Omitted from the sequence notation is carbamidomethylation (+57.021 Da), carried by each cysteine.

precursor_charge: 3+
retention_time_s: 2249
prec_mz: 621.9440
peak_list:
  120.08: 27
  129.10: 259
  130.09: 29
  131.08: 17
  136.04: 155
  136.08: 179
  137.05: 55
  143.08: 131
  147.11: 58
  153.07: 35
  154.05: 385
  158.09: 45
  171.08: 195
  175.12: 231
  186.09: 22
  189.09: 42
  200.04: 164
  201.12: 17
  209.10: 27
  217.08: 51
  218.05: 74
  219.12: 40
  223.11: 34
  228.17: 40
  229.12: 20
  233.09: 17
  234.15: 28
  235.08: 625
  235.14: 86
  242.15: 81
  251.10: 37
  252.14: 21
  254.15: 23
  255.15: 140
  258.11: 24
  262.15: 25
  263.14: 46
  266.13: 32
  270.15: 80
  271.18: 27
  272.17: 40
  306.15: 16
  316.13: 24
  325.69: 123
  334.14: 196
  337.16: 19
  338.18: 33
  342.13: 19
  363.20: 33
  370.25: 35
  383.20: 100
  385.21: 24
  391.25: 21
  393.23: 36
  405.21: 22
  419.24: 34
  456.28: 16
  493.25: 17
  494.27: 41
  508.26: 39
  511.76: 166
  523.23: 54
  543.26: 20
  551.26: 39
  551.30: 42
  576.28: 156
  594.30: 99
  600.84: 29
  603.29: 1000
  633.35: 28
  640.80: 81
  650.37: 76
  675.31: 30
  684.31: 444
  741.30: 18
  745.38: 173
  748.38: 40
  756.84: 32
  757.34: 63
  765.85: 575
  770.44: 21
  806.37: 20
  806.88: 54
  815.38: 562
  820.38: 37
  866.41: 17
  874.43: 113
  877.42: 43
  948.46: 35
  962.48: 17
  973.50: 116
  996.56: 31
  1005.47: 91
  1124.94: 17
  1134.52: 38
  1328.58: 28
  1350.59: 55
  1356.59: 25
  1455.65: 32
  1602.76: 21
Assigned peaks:
ion	m/z
y1 +R	175.12
y3 +FA	393.23
y4 +T	494.27
y5 +R	650.37
y5^2	325.69
y6^2 +D	383.20
y9^2 +GAE	511.76
y10^2 +E	576.28
y11^2 +E	640.80
y12^2 +S	684.31
y13^2 +Y	765.85
y14^2 +V	815.38
b2 +SM(+15.99)	235.08
b3 +V	334.14
y1-NH3	158.09
y5-NH3	633.35
y6-NH3	748.38
y7-NH3	877.42
y8-NH3	948.46
y9-NH3	1005.47
y10-NH3	1134.52
y12-NH3	1350.59
y12-H2O^2	675.31
y13-H2O^2	756.84
y13-NH3^2	757.34
y14-H2O^2	806.37
b2-CH4SO	171.08
b3-CH4SO	270.15
b3-H2O	316.13
a3	306.15
SE-CO internal	189.09
SE internal	217.08
YS-CO internal	223.11
YS-H2O internal	233.09
VY-CO internal	235.14
YS internal	251.10
EGA internal	258.11
VY internal	263.14
F immonium	120.08
Y immonium	136.08
Peptide call: SM(+15.99)VYSEEGAEDRTFAR (confidence 99%)
Elemental formula: C77H118N22O30S
Error: -0.2 ppm
Explained intensity: 53%
Bonds covered: 11 of 15
Taxon: Homo sapiens
Neutral mass: 1862.810 Da

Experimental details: The sample analysed here came from Homo sapiens. Conditions of this sample: clinical group: histologically normal; time: fetal; material: liver; extract: basic reversed-phase peptide fractionation; method: basic reversed-phase fractionation, LTQ Orbitrap Elite; fraction: 09. Note that fragmentation was by HCD.